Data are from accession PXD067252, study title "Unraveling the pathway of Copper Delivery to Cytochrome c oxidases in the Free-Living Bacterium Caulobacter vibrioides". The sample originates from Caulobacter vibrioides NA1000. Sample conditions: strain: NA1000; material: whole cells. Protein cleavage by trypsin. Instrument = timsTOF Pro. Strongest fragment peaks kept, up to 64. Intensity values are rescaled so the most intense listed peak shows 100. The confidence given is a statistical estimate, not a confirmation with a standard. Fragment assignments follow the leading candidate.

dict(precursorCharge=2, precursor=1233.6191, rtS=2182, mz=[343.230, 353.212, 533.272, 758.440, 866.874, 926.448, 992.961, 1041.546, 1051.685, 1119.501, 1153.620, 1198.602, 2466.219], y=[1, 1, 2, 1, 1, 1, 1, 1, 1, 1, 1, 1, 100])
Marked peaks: y12 1153.62; y18 2+ 926.45; b4-H2O 353.21; p 2466.22
Rank 1: LGSLIMSC(cam)ADQHQVPAGGALAVDR
Reliability: 0.60
Precursor neutral mass: 2465.224 Da